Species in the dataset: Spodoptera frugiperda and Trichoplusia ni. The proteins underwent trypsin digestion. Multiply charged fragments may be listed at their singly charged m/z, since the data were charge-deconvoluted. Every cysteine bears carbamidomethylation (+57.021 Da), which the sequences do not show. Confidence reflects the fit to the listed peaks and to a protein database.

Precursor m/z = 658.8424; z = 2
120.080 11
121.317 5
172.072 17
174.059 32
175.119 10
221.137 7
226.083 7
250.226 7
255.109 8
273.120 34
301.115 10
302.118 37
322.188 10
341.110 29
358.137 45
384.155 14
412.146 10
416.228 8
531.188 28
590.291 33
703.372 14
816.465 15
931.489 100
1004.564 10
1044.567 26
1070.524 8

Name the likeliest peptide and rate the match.
1) GNTIDLLHMFR (prob. 0.99)

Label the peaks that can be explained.
- y1, 175.119
- y2, 322.188
- y4, 590.291
- y5, 703.372
- y6, 816.465
- y7, 931.489
- y8, 1044.567
- b2, 172.072
- b3, 273.120
- b3-18, 255.109
- immonium F, 120.080

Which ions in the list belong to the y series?
y1, y2, y4, y5, y6, y7 and y8.